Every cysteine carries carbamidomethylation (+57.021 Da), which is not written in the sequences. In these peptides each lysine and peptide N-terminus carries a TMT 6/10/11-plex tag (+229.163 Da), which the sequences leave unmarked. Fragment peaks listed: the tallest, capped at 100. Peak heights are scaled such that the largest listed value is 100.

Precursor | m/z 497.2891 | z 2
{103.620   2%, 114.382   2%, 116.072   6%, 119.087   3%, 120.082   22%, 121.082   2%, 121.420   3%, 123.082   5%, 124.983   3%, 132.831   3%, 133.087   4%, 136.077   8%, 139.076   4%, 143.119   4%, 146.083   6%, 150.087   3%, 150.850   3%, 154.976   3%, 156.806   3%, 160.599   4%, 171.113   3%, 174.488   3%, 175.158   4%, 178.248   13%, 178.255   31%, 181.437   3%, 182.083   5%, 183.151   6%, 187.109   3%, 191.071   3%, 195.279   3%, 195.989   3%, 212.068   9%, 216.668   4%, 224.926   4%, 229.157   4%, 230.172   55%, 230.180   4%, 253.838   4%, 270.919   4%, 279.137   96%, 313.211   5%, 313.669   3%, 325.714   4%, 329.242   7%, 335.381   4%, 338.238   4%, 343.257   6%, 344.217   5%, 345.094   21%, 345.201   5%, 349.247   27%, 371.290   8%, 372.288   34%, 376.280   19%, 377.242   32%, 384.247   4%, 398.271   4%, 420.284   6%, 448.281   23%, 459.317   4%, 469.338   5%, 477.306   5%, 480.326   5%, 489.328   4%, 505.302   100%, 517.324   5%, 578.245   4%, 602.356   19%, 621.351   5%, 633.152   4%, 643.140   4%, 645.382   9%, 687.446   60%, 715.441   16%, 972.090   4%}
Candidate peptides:
- FAGPIPY [probable, 95%]
Formula: C47[13C]4H73N8[15N]O11; Mass error: +10.3 ppm; Bonds covered: 6 of 6; Peptide ends: one end was not made by the enzyme; Order not fixed by the main ion series: none
Peak assignments: 120.082 [imm F], 136.077 [imm Y], 182.083 [y1], 230.172 [whole tag], 279.137 [y2], 349.247 [a1], 377.242 [b1], 420.284 [a2], 448.281 [b2], 477.306 [a3], 505.302 [b3], 602.356 [b4], 687.446 [a5], 715.441 [b5]

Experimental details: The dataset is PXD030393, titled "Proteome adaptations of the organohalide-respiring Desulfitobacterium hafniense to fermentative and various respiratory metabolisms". The sample comes from Desulfitobacterium hafniense DCB-2. Sample details: strain: DCB-2; material: cells; extract: OFF-Gel peptide fraction; fraction: 06. The digestion used trypsin. Precursors were fragmented using HCD; instrument: Orbitrap Fusion Lumos.